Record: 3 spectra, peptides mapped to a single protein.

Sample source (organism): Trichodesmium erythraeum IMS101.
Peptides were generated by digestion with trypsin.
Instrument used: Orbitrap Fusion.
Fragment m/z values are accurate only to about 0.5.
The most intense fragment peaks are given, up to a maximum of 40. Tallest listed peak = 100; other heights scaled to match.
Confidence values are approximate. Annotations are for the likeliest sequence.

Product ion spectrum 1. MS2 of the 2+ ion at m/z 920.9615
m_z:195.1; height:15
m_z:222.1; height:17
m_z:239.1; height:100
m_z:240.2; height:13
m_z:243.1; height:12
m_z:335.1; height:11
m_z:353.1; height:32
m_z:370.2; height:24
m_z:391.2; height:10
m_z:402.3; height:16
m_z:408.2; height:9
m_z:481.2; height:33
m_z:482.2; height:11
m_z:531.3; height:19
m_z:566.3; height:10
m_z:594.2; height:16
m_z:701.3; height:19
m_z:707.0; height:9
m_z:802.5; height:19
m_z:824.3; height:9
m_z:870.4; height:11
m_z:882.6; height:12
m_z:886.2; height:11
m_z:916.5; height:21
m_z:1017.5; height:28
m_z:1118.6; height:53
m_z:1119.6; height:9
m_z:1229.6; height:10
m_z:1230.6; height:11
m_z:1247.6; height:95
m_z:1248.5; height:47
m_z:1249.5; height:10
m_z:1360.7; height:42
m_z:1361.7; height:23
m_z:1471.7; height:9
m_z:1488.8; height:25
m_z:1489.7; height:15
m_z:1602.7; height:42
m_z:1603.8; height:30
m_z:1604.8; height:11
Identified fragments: 402.3: y3 +NLR; 531.3: y4 +E; 701.3: y6 +AV; 802.5: y7 +T; 916.5: y8 +N; 1017.5: y9 +T; 1118.6: y10 +T; 1247.6: y11 +E; 1360.7: y12 +I; 1488.8: y13 +Q; 1602.7: y14 +N; 870.4: y15^2 +H; 239.1: b2 +TH; 353.1: b3 +N; 481.2: b4 +Q; 594.2: b5 +I; 824.3: b7 +ET; 1229.6: y11-18; 1230.6: y11-17; 1471.7: y13-17; 335.1: b3-18; 566.3: a5; 482.2: b4 iso1; 1119.6: y10 iso1; 1248.5: y11 iso1; 1361.7: y12 iso1; 1489.7: y13 iso1; 1603.8: y14 iso1
Proposed peptide: THNQIETTNTAVENLR, probability 99%

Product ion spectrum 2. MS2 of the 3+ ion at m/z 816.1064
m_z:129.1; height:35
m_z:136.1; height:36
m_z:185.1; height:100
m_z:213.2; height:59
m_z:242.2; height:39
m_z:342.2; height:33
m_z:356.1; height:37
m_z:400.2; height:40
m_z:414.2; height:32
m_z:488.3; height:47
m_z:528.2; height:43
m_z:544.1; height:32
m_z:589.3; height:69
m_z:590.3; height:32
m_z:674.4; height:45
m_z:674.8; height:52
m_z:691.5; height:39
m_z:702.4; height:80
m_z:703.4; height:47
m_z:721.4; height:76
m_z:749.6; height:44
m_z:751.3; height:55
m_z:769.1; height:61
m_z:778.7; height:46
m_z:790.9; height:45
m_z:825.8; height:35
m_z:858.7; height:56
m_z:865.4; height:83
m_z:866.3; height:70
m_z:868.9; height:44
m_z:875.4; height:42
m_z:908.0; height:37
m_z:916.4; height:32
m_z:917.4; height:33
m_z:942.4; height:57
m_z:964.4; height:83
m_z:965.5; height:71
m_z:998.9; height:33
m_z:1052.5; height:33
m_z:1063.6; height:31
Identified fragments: 488.3: y5; 589.3: y6 +T; 702.4: y7 +I; 865.4: y8 +Y; 964.4: y9 +V; 1063.6: y10 +V; 868.9: y16^2; 778.7: y22^3; 213.2: b2 +LV; 342.2: b3 +E; 1052.5: b10; 129.1: y1-18; 242.2: y2-18; 185.1: a2; 136.1: Imm-Y; 590.3: y6 iso1; 703.4: y7 iso1
Proposed peptide: LVEAGKIDPEETTVVYITGNGLK, probability 99%

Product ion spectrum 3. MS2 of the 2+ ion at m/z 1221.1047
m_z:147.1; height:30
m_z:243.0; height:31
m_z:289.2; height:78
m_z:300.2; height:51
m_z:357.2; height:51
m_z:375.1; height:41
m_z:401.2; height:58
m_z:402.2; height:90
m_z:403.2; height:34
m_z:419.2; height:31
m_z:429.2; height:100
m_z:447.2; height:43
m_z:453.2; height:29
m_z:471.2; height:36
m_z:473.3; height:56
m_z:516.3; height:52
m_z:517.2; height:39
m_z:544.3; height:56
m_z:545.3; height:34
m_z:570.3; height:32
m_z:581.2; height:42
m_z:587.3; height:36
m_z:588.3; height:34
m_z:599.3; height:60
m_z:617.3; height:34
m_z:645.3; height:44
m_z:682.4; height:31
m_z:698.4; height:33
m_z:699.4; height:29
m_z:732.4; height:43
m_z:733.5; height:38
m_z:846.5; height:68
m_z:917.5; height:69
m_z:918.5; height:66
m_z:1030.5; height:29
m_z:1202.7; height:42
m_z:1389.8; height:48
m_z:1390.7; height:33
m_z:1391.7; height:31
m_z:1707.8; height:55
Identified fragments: 147.1: y1 +K; 289.2: y3 +AA; 402.2: y4 +I; 473.3: y5 +A; 544.3: y6 +A; 645.3: y7 +T; 732.4: y8 +S; 846.5: y9 +N; 917.5: y10 +A; 1030.5: y11 +L; 1389.8: y15; 1707.8: y18 +SC[Carbamidomethyl]A; 243.0: b2 +EL; 300.2: b3 +G; 447.2: b4 +F; 429.2: b4-18; 516.3: b5-18; 617.3: b6-18; 419.2: a4; 403.2: y4 iso1; 1390.7: y15 iso1
Proposed peptide: ELGFSTVSC[Carbamidomethyl]ASTGNLANSTAAIAAK, probability 99%

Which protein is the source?
Threonine synthase (Tery_4348, Q10WN4).

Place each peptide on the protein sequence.
THNQIETTNTAVENLR (7-22), ELGFSTVSCASTGNLANSTAAIAAK (138-162), LVEAGKIDPEETTVVYITGNGLK (373-395).

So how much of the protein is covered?
The coverage comes to 64 of 437 residues, or 15%.